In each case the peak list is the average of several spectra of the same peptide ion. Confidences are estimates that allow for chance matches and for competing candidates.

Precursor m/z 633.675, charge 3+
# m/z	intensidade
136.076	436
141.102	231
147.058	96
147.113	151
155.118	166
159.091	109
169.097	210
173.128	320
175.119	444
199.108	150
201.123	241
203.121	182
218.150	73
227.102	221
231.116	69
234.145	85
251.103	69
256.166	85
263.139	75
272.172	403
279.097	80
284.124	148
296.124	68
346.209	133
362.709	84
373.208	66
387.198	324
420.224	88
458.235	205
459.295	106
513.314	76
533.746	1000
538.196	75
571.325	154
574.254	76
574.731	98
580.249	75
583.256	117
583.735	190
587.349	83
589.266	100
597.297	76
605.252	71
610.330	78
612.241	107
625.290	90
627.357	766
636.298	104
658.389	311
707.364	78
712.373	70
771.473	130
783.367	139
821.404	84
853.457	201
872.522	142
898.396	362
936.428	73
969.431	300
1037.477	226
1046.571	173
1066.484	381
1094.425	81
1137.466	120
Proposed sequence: LRGSVNPEC[Propionamide]TLAQLGAAK 0.99
PTMs: propionamide on C9
Molecular formula: C80H139N25O26S
Order taken from the database: L1-V5, G15-A16
Labelled peaks: 147.113 (y1), 201.123 (y2-NH3), 218.150 (y2), 346.209 (y4), 362.709 (b7(2+)), 459.295 (y5), 513.314 (b5), 587.349 (y6), 610.330 (b6-NH3), 627.357 (b6), 658.389 (y7), 771.473 (y8), 853.457 (b8), 872.522 (y9), 1046.571 (y10)

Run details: The material is from Escherichia coli. These are HCD spectra.